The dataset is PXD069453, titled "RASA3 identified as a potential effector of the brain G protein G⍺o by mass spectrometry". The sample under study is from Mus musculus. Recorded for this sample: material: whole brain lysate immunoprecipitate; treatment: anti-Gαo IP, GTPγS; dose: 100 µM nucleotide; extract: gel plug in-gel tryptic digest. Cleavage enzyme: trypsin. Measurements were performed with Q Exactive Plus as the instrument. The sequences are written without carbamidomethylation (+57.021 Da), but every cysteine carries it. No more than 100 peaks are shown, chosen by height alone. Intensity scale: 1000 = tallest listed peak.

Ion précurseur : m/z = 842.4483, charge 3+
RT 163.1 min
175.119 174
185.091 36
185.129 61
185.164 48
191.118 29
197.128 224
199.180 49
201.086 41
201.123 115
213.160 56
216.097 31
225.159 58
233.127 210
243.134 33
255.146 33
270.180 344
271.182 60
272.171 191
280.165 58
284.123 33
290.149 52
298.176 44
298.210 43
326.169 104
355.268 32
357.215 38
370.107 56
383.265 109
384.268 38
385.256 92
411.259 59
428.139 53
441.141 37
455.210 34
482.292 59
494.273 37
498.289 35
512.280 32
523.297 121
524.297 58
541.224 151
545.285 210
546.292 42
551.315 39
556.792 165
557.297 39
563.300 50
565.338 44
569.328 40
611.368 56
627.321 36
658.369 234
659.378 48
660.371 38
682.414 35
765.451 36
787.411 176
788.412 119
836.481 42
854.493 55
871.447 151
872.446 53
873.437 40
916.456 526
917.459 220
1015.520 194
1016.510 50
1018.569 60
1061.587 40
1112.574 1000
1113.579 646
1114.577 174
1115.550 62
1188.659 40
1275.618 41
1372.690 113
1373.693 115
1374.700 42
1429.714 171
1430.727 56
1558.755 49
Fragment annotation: 175.12 -> y1, 185.09 -> internal SP, 185.13 -> internal LA, 197.13 -> internal PV, 201.12 -> b2, 243.13 -> internal LE, 255.15 -> y2-NH3, 270.18 -> a3, 271.18 -> a3 iso1, 272.17 -> y2, 280.17 -> b3-H2O, 284.12 -> internal EGP, 298.18 -> b3, 298.21 -> internal LLA, 326.17 -> internal PVE, 357.22 -> internal LATA, 385.26 -> y3, 411.26 -> internal PSLL, 455.21 -> internal PVEE, 498.29 -> b5, 545.29 -> y4, 546.29 -> y4 iso1, 556.79 -> y9 2+, 557.30 -> y9 2+ iso1, 611.37 -> b6, 658.37 -> y5, 659.38 -> y5 iso1, 682.41 -> b7, 765.45 -> b8-H2O, 787.41 -> y6, 788.41 -> y6 iso1, 836.48 -> b9-H2O, 854.49 -> b9, 916.46 -> y7, 917.46 -> y7 iso1, 1015.52 -> y8, 1112.57 -> y9, 1113.58 -> y9 iso1, 1114.58 -> y9 iso2, 1372.69 -> y11, 1373.69 -> y11 iso1, 1374.70 -> y11 iso2, 1429.71 -> y12, 1430.73 -> y12 iso1, 1558.76 -> y13
Top candidate: LSPSLLATALEGPYPVEEICLPR
Certainty: 98%
Also possible: none in contention
Theoretical neutral mass: 2524.3247 Da; Error: -0.6 ppm; Bond coverage: 18 of 22; Protein: Protein scribble homolog (Scrib, Q80U72); Protein positions: 973-995; Observed mass: 2524.323 Da